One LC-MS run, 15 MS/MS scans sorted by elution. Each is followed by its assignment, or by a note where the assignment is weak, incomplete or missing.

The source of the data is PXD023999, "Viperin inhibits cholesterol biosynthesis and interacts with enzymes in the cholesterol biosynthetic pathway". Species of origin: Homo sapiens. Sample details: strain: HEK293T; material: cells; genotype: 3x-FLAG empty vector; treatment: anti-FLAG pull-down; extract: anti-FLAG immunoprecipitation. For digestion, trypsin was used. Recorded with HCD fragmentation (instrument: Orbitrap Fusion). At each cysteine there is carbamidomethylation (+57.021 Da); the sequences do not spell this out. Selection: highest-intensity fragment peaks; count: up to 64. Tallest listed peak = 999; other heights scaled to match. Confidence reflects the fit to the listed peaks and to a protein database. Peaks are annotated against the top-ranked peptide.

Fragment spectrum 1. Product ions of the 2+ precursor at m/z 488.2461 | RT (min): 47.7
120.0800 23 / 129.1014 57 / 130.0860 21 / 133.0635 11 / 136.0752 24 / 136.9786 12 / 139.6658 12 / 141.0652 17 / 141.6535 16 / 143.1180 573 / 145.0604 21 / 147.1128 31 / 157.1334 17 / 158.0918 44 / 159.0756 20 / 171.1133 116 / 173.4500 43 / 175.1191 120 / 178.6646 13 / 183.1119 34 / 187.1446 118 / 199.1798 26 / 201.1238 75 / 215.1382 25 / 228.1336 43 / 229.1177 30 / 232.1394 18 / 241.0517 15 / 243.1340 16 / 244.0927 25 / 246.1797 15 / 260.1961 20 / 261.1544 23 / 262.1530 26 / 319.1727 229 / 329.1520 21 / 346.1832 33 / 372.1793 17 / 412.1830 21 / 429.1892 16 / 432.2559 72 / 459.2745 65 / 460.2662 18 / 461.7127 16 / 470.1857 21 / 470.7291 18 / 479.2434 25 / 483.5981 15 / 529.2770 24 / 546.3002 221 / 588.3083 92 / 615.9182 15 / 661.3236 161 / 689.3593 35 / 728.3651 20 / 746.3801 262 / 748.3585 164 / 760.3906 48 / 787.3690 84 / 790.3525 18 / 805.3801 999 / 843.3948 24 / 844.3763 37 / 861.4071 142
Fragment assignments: 158.0918 = y(1)-NH3, 175.1191 = y(1), 201.1238 = a(2), 229.1177 = b(2), 232.1394 = y(2), 346.1832 = y(3), 588.3083 = y(5), 689.3593 = y(6), 728.3651 = y(7)-H2O, 746.3801 = y(7), 843.3948 = y(8)-H2O, 844.3763 = y(8)-NH3, 861.4071 = y(8)
ID: LDGTEINGR at M+1 (90%)

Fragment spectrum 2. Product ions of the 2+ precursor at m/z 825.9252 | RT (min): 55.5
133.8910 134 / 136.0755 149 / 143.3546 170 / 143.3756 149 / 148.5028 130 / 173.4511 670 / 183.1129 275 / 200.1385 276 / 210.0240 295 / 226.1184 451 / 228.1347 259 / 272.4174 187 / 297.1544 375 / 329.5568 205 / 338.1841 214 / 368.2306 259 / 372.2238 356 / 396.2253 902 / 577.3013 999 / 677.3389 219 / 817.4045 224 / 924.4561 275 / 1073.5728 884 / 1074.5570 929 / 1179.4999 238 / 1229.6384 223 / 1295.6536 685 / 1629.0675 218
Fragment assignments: 136.0755 = Y immonium, 577.3013 = b(5), 817.4045 = prec-NH3++, 1074.5570 = b(9)
ID: KYDGLQQQLSSVER (35%)

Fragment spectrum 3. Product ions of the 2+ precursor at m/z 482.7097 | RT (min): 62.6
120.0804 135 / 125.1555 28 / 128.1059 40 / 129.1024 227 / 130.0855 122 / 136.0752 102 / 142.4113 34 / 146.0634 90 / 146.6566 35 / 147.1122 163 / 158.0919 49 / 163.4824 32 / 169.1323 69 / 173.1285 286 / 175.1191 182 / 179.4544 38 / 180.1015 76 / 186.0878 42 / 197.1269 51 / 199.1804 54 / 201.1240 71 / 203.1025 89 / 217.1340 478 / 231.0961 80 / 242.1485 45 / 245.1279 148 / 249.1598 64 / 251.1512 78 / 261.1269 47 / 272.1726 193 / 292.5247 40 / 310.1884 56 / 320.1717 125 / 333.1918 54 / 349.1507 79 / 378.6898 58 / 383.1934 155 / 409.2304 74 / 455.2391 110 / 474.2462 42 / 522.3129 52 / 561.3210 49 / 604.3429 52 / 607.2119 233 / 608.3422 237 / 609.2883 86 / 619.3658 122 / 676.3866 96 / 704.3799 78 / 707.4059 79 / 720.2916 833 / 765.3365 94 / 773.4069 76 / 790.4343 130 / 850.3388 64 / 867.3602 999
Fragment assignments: no assignments
ID: none found

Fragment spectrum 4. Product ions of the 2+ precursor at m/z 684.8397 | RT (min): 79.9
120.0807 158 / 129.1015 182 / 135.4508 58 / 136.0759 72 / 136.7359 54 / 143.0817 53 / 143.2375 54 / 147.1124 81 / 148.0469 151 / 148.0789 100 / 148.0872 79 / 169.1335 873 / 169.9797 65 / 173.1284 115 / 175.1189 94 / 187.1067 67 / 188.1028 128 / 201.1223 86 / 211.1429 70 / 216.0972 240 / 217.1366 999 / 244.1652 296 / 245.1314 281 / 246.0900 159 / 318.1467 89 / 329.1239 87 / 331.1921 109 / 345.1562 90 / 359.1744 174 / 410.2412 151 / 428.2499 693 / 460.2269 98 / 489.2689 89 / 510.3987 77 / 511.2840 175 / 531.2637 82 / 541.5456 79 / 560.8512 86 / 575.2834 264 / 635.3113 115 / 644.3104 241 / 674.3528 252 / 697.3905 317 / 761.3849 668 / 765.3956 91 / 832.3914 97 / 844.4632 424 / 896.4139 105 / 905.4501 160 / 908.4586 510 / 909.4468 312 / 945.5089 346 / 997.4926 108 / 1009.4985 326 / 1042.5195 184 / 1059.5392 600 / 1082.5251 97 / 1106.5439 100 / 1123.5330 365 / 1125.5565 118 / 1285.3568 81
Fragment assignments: no assignments
ID: not identified
Some peaks fit a peptide that may have been co-isolated: IMNTFSVM(+15.99)PSPK, 2+, precursor 684.34. Ions: 147.1124 = y(1), 244.1652 = y(2), 245.1314 = b(2), 359.1744 = b(3), 428.2499 = y(4), 575.2834 = y(5), 674.3528 = y(6), 761.3849 = y(7), 908.4586 = y(8), 1009.4985 = y(9)

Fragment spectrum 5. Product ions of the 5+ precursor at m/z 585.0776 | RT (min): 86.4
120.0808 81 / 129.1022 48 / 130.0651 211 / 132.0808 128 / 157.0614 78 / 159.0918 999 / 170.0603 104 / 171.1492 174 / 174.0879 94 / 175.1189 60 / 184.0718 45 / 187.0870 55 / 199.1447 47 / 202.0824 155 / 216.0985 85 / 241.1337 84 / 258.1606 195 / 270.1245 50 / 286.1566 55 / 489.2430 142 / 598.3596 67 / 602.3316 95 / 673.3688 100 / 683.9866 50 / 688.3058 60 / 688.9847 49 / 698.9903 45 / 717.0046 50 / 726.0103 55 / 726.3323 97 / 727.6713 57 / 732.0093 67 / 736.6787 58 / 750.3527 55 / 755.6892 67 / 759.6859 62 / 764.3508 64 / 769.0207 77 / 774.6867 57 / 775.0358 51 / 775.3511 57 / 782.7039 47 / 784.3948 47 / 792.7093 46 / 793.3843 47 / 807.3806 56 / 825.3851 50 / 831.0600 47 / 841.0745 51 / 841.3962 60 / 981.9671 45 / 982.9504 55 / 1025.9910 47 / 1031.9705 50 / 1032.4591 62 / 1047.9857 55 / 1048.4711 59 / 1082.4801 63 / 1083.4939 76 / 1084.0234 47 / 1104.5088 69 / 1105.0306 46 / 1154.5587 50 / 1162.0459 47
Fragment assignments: no assignments
ID: no reliable match

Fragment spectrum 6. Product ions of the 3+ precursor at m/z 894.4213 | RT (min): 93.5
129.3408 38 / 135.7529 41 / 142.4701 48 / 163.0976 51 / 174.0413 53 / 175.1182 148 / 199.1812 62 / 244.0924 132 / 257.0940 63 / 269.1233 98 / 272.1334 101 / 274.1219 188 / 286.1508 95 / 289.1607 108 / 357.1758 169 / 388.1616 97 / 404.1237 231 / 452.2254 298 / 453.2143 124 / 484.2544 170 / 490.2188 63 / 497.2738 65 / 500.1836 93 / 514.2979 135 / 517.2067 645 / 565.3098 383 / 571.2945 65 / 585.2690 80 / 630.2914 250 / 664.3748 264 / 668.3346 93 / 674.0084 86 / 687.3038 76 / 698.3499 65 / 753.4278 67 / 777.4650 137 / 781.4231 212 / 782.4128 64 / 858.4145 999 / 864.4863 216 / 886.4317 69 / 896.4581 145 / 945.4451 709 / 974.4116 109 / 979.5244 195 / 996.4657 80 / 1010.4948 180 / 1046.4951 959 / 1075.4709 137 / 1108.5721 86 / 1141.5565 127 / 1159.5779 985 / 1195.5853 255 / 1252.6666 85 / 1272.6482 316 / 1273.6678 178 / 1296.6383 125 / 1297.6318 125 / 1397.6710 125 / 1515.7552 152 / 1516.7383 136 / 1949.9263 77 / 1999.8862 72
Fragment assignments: no assignments
ID: unknown
Some peaks fit a peptide that may have been co-isolated: ICNEILTSPCSPEIR, 2+, precursor 894.93. Ions: 175.1182 = y(1), 274.1219 = b(2), 388.1616 = b(3), 514.2979 = y(4), 517.2067 = b(4), 630.2914 = b(5), 858.4145 = y(7), 945.4451 = y(8), 1046.4951 = y(9), 1159.5779 = y(10), 1515.7552 = y(13)

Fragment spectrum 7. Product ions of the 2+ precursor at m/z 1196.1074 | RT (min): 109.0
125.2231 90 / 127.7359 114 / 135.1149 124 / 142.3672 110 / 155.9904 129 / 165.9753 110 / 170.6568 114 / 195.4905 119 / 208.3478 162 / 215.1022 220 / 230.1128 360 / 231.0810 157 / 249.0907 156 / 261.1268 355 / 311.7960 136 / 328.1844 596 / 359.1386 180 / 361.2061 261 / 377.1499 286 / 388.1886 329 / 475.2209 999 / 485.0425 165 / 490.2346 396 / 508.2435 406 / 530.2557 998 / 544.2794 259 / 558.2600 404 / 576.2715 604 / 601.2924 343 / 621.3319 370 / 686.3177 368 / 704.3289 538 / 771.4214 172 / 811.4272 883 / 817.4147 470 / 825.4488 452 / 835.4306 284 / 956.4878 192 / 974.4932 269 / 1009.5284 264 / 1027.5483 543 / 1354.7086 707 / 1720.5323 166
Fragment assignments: no assignments
ID: none found

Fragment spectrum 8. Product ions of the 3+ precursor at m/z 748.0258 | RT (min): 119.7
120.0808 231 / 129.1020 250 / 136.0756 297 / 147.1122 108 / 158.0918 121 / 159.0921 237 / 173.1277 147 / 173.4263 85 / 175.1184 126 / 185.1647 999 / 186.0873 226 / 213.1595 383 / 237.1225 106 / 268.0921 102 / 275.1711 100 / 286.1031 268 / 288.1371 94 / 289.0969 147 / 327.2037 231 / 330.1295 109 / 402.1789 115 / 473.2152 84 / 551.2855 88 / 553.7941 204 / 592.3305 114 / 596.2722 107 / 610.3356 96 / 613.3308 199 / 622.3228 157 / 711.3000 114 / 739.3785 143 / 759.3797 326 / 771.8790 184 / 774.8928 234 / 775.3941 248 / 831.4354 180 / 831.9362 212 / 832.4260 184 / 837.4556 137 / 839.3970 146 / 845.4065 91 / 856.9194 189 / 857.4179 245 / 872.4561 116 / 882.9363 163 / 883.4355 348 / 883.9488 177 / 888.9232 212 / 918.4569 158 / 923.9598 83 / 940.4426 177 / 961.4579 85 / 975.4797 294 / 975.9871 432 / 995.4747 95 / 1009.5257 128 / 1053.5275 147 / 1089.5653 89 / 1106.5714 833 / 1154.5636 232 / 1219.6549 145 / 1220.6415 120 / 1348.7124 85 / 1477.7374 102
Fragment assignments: no assignments
ID: no peptide assigned

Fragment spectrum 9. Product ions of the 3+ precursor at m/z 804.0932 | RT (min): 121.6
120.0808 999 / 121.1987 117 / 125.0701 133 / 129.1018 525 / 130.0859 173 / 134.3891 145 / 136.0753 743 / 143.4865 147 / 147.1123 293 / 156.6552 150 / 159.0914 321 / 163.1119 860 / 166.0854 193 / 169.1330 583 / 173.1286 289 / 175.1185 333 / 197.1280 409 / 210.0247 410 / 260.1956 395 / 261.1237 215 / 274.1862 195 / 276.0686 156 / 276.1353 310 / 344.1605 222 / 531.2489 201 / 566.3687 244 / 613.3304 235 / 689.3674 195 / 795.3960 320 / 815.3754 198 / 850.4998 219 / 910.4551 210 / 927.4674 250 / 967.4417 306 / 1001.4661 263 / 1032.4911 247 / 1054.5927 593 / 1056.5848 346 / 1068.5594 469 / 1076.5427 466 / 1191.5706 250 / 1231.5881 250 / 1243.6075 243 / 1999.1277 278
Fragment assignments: no assignments
ID: no peptide assigned

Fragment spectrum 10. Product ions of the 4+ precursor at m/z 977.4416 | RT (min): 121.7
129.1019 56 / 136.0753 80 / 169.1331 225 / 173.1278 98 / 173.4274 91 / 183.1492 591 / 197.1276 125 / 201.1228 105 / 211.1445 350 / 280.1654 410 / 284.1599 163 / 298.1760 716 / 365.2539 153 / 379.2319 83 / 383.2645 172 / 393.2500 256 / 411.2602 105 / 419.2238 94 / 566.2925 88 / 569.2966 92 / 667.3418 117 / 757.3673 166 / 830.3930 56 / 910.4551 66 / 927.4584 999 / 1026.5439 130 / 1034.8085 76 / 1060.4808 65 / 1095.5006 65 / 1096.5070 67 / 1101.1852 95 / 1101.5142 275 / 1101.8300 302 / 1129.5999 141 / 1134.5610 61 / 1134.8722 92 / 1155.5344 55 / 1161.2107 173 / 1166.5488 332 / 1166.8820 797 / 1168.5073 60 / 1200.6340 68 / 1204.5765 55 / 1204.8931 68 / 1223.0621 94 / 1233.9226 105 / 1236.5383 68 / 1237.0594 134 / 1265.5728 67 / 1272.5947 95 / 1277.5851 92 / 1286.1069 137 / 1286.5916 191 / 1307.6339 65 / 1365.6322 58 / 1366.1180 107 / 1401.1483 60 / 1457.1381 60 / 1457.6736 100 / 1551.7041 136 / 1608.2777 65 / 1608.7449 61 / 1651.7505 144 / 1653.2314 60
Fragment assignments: no assignments
ID: no confident match

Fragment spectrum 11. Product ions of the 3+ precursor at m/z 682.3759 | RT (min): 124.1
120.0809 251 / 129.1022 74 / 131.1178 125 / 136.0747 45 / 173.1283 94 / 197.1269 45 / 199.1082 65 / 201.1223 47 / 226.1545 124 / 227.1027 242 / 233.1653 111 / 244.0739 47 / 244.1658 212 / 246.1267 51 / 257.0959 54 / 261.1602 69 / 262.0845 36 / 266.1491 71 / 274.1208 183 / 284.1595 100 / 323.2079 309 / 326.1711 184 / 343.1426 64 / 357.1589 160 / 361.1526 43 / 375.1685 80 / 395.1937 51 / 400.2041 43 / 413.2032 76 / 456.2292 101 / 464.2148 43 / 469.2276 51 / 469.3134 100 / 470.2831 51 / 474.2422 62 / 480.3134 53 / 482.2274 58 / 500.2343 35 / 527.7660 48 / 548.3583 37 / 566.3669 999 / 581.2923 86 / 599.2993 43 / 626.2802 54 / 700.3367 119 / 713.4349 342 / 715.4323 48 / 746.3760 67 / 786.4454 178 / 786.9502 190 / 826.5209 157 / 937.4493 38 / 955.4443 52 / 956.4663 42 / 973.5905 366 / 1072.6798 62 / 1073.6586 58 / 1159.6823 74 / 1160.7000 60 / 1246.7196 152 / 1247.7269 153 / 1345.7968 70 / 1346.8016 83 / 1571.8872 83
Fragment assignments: no assignments
ID: none found

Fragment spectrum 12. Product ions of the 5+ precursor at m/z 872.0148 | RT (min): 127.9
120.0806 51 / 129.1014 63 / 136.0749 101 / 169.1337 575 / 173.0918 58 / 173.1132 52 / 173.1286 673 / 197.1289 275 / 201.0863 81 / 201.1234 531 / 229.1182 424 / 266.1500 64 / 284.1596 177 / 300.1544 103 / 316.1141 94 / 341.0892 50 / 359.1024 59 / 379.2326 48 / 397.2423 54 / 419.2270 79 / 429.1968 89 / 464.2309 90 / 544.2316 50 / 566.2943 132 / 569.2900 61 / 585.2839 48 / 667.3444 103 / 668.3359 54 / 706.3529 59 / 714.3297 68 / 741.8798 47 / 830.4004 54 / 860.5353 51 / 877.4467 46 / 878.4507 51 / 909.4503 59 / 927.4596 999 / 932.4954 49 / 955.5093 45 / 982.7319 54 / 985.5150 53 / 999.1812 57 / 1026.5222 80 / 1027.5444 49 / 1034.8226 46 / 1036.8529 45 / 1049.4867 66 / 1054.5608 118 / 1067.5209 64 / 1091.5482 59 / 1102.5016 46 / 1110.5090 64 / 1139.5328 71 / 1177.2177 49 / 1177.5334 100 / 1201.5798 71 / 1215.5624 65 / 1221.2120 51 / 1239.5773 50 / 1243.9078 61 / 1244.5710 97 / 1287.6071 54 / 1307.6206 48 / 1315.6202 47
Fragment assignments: no assignments
ID: unknown

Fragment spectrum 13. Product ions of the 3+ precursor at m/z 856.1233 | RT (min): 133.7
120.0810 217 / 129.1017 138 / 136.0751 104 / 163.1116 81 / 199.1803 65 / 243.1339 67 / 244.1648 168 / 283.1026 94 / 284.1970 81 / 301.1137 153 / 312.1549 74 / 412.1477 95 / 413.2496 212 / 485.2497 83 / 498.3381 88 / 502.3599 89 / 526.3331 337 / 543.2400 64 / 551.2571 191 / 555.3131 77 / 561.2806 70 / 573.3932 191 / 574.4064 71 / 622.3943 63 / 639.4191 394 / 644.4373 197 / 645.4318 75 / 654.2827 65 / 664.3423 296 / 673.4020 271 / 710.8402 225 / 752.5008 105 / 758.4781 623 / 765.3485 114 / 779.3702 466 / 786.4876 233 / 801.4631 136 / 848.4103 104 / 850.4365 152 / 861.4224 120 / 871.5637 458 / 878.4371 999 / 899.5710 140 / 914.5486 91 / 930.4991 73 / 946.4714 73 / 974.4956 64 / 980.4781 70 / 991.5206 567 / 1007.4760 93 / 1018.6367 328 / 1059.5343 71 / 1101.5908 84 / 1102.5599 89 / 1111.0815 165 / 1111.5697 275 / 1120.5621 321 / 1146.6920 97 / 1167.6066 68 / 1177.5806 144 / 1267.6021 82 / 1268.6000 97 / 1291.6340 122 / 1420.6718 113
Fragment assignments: no assignments
ID: no confident match

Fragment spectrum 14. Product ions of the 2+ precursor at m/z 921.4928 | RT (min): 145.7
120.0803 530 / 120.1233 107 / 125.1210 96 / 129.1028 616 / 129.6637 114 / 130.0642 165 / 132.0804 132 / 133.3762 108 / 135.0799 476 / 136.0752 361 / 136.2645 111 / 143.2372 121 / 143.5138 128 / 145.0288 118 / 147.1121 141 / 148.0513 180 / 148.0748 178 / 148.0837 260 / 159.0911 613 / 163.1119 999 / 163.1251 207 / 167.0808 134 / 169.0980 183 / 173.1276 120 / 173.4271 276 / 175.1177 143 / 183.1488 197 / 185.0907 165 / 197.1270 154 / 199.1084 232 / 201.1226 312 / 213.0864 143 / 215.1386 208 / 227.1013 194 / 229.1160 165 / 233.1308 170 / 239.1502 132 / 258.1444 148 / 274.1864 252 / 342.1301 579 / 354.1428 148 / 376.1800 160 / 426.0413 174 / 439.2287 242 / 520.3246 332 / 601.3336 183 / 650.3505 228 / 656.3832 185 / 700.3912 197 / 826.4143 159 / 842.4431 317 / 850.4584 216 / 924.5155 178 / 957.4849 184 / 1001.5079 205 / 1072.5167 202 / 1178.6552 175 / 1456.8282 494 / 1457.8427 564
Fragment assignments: no assignments
ID: no reliable match

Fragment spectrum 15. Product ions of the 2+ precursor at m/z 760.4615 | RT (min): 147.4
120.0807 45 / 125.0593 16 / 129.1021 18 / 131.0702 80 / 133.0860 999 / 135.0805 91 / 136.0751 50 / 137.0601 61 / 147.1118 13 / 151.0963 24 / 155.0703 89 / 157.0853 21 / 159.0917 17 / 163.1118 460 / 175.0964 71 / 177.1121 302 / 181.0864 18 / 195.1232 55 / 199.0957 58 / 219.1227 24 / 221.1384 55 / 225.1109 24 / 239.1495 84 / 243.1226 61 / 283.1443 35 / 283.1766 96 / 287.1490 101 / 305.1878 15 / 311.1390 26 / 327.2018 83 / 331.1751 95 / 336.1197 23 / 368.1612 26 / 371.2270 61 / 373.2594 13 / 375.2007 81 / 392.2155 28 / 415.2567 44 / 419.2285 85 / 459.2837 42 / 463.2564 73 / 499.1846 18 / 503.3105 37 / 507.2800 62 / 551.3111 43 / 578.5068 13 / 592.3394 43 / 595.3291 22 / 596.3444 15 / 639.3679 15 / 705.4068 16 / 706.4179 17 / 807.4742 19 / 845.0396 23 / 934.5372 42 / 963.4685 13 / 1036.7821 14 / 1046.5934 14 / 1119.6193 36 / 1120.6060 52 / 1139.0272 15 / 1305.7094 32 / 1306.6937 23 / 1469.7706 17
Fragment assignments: no assignments
ID: no reliable match